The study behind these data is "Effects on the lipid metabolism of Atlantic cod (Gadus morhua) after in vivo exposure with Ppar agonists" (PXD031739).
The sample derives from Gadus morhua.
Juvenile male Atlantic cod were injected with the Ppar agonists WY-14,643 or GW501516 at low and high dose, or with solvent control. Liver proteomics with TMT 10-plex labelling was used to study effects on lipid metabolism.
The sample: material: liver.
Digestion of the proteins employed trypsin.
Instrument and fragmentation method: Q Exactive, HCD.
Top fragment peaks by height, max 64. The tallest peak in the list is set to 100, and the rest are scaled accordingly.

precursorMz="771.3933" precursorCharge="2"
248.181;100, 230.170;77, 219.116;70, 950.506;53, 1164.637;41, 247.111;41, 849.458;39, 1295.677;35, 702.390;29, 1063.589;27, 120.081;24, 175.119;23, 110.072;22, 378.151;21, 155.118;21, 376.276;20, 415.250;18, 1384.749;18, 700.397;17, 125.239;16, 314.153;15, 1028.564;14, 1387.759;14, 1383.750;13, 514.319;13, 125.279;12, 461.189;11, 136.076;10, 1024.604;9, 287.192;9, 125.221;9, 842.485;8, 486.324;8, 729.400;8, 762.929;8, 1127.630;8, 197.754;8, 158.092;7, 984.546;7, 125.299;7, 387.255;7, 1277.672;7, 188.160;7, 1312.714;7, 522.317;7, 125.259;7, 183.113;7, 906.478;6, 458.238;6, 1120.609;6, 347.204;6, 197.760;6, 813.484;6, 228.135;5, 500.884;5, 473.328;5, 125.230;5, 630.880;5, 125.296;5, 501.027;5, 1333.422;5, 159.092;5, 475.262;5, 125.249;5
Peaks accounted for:
175.12 y(1) +R
347.20 y(3) +AT
475.26 y(4) +Q
702.39 y(7) +GGI
849.46 y(8) +F
950.51 y(9) +T
1063.59 y(10) +L
1164.64 y(11) +T
1295.68 y(12) +M
247.11 b(2) +M(+15.99)V
378.15 b(3) +M
158.09 y(1)-NH3
458.24 y(4)-NH3
1277.67 y(12)-H2O
183.11 b(2)-CH4SO
314.15 b(3)-CH4SO
461.19 b(4)-H2O
219.12 a(2)
228.14 internal-GGI
120.08 imm F
Candidate peptides:
1. M(+15.99)VMTLTFGGIQATR - high
PTMs: oxidation on M1 | Theoretical neutral mass: 1540.7742 Da | Intensity explained: 45% | From protein: Cellular retinoic acid-binding protein 1 (fabp7a, A0A8C5F734) | Residues: 114-127 | Species: Gadus morhua | Neutral mass: 1540.772 Da